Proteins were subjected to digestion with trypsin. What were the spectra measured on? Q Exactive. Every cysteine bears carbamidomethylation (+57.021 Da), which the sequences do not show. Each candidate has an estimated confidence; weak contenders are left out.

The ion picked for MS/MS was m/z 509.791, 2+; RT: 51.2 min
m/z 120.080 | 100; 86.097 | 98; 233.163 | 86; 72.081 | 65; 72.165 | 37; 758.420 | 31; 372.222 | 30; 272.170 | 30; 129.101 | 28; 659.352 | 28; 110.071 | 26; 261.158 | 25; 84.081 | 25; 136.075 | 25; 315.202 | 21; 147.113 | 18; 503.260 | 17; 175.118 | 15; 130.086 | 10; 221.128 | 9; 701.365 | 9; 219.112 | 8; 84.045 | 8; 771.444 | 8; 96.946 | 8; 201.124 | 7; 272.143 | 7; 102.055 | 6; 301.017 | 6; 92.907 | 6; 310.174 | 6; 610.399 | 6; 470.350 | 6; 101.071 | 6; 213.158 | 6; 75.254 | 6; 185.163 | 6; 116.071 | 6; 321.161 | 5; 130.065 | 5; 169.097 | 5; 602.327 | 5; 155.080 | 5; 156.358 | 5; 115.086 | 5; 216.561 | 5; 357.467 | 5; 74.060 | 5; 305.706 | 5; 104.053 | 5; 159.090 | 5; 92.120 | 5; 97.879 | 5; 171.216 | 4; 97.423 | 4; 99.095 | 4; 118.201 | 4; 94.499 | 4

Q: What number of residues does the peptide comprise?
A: Number of residues: 10.

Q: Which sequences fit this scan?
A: FIVGVMGPAK [99%]

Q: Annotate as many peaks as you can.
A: 72.081 = V immonium, 84.081 = K-17 immonium, 86.097 = L/I immonium, 104.053 = M immonium, 120.080 = F immonium, 129.101 = y1-18, 130.086 = y1-17, 147.113 = y1, 155.080 = internal GP, 169.097 = internal PA, 185.163 = internal IV-28, 201.124 = y2-17, 213.158 = internal IV, 233.163 = a2, 261.158 = b2, 315.202 = y3, 372.222 = y4, 503.260 = y5, 602.327 = y6, 659.352 = y7, 758.420 = y8

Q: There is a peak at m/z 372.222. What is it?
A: Ion: y4. m/z: 372.222. Corresponds to the last 4 residues (GPAK), charge 1+.

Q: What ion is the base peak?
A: Ion: F immonium. m/z: 120.080. Corresponds to the immonium ion of phenylalanine.